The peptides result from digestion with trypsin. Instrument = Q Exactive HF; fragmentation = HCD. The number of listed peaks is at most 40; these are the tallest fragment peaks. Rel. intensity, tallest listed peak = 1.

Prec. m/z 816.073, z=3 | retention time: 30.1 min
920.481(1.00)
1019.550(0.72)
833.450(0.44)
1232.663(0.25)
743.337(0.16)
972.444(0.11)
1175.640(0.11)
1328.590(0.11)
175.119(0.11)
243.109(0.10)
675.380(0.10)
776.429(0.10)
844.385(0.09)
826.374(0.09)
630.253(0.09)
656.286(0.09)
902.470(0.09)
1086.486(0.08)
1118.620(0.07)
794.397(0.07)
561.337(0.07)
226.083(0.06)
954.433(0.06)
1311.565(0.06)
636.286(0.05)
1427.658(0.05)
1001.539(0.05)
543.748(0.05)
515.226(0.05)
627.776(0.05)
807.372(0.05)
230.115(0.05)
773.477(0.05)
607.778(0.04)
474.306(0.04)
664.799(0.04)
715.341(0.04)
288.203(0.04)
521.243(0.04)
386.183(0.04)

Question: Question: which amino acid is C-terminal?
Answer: Arginine, symbol R.

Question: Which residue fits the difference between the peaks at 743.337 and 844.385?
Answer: Delta = 101.048; match: threonine (T) (residue mass 101.048).

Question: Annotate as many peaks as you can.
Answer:
  175.119 y1 +R
  288.203 y2 +L
  474.306 y4 +SV
  561.337 y5 +S
  675.380 y6 +N
  776.429 y7 +T
  833.450 y8 +G
  920.481 y9 +S
  1019.550 y10 +V
  1118.620 y11 +V
  1175.640 y12 +G
  1232.663 y13 +G
  386.183 b3 +FTH
  515.226 b4 +E
  630.253 b5 +D
  743.337 b6 +L
  844.385 b7 +T
  972.444 b8 +Q
  1086.486 b9 +N
  543.748 b9(2+)
  607.778 b10(2+) +Q
  636.286 b11(2+) +G
  1328.590 b12 +G
  664.799 b12(2+)
  1427.658 b13 +V
  902.470 y9-H2O
  1001.539 y10-H2O
  826.374 b7-H2O
  954.433 b8-H2O
  627.776 b11-NH3(2+)
  1311.565 b12-NH3
  656.286 b12-NH3(2+)
  715.341 a6
  230.115 TQ internal
  243.109 QN internal

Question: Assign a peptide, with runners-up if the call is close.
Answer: FTHEDLTQNQGGVVSGTNSSVLR - very strong, 99%

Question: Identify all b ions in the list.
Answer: b3, b4, b5, b6, b7, b8, b9, b10, b11, b12 and b13.

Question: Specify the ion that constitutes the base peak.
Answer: It is y9 at m/z 920.481: the last 9 residues (SGTNSSVLR), charge 1+.